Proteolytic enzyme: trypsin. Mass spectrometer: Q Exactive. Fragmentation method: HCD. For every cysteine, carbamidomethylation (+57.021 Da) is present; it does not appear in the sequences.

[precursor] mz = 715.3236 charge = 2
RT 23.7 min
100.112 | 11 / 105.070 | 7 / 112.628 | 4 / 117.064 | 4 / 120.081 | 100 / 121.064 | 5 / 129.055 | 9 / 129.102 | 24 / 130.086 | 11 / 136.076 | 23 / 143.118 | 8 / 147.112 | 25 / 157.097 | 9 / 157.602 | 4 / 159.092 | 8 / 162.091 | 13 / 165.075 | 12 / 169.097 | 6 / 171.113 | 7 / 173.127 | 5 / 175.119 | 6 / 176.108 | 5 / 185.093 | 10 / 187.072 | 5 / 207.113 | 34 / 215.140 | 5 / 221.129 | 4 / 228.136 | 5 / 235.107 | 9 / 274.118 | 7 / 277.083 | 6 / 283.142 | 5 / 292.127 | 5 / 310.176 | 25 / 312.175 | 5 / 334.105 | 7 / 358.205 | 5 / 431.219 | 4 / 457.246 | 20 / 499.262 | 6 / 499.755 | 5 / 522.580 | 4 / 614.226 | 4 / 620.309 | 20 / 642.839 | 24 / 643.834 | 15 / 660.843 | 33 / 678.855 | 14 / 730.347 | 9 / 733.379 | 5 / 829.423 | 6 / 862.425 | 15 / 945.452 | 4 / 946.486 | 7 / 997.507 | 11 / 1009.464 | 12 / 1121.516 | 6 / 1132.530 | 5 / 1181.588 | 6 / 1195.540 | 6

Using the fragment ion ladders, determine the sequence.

The precursor ion at m/z 715.3236 carries charge 2+, so its neutral mass is 1428.633 Da.

From a start of water plus a proton (19.018), the y ions read from the C-terminal end:
y1 147.112: +128.094 = K
y2 310.176: +163.064 = Y
y3 457.246: +147.070 = F
y4 620.309: +163.063 = Y
y5 733.379: +113.070 = L/I
y6 862.425: +129.046 = E
y7 1009.464: +147.039 = M(+15.99)
y(n) 1195.540: +186.076 = possibly W, or A + D, or E + G (order not shown)
Whole peptide (MH+) minus the last y ion: 234.10 = possibly A + Y, or F + S, or H + P (order not shown)

b ladder, starting at 1.007 for a proton, read from the N-terminus:
b2 235.107: +234.100 = possibly A + Y, or F + S, or H + P (order not shown)
b3 292.127: +57.020 = G

Between the cleavages of b 292.127 and y 1009.464, by the precursor mass: 129.06 = E

These singly charged ions give only part of the sequence: <234.100>GEM(+15.99)ELYFYK. Leu and Ile weigh the same, so both are written L.

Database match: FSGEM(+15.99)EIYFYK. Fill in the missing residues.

Gap 234.100 -> FS (234.100)
The peptide's calculated mass is 1428.627 Da.

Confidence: 0.99
Peak annotations: F immonium = 120.081 | a2 = 207.113 | y1 = 147.112 | y2 = 310.176 | y1-H2O = 129.102 | Y immonium = 136.076 | y4 = 620.309 | y3 = 457.246 | y6 = 862.425 | y7 = 1009.464 | y1-NH3 = 130.086 | b2 = 235.107 | int(GEM(+15.99)) = 334.105 | b3-H2O = 274.118 | y9 = 1195.540 | int(EM(+15.99)) = 277.083 | y5 = 733.379 | b3 = 292.127 | int(GE) = 187.072